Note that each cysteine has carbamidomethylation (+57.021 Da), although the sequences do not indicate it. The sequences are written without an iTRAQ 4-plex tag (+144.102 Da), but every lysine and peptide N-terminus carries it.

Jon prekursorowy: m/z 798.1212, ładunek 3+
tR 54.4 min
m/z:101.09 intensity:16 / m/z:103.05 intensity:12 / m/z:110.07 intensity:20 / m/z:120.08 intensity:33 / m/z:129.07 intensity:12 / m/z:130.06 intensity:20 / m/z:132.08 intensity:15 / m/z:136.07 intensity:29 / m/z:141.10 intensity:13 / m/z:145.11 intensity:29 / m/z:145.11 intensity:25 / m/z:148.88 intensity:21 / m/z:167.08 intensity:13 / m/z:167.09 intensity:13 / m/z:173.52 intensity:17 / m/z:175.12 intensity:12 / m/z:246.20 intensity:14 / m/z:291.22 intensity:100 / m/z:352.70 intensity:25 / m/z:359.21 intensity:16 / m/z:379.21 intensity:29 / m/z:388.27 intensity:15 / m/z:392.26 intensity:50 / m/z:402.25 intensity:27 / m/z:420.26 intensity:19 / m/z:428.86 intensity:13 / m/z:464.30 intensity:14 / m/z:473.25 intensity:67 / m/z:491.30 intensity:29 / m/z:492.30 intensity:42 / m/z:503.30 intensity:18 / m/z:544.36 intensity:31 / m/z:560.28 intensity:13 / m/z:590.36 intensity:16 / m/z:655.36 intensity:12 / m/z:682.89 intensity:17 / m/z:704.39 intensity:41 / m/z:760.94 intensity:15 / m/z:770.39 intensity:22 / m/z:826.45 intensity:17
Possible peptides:
1. VN[+0.9840]NSSLIGVGYTQTLRPGVK | 50%
2. VNN[+0.9840]SSLIGVGYTQTLRPGVK | 5%
3. another sequence or form | 45%
The peaks do not settle the modification site.
Interpreted peaks under the best match: 291.22 [y_1], 544.36 [y_4], 359.21 [b_2], 473.25 [b_3], 560.28 [b_4], 136.07 [imm. Y], 145.11 [intact tag]

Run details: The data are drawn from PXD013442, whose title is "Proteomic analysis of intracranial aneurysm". Species: Homo sapiens. Sample details: material: brain vessel tissue; groups in itraq mix: control and three intracranial aneurysm subgroups (pooled). The protein sample was treated with trypsin for digestion. Acquired on LTQ Orbitrap with HCD.